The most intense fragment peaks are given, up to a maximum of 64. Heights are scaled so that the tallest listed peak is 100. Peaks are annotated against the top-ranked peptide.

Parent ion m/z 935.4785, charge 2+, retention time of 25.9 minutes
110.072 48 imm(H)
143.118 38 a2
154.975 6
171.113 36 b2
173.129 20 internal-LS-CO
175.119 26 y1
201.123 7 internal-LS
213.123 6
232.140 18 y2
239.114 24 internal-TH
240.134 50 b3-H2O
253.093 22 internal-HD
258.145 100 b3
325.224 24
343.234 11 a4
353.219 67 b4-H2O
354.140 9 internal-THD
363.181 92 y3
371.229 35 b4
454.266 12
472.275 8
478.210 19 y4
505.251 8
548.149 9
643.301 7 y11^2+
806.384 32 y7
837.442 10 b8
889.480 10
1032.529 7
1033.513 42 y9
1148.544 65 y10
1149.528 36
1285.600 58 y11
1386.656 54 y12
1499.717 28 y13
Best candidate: GLSILTHDVQSQLN(deam)MGR
P(correct): 98%
Alternatives: nothing close
Elemental formula: C78H132N24O27S | Theoretical neutral mass: 1868.9414 Da | Bonds covered: 12 of 16 | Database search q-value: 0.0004 | Source protein: Talin rod domain-containing protein 1 (TLNRD1, Q9H1K6) | Location: 88-104 | Taxon: Homo sapiens | Order taken from the database: G1-L2, V9-Q10, S11-L13

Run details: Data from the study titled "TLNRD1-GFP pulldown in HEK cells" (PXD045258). Source species: Homo sapiens. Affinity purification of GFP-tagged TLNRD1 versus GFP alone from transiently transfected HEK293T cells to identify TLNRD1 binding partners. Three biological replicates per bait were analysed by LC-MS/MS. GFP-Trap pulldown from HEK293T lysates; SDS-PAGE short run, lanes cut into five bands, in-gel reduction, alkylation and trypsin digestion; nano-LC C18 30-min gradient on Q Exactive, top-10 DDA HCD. Sample details: strain: HEK293T; material: cell lysate; genotype: transient expression of GFP-TLNRD1; treatment: GFP-TLNRD1 bait; medium: DMEM with 10% fetal bovine serum; extract: GFP-Trap pulldown. Proteins were subjected to digestion with trypsin. The instrument in this experiment was Orbitrap Fusion Lumos; ions were fragmented by HCD.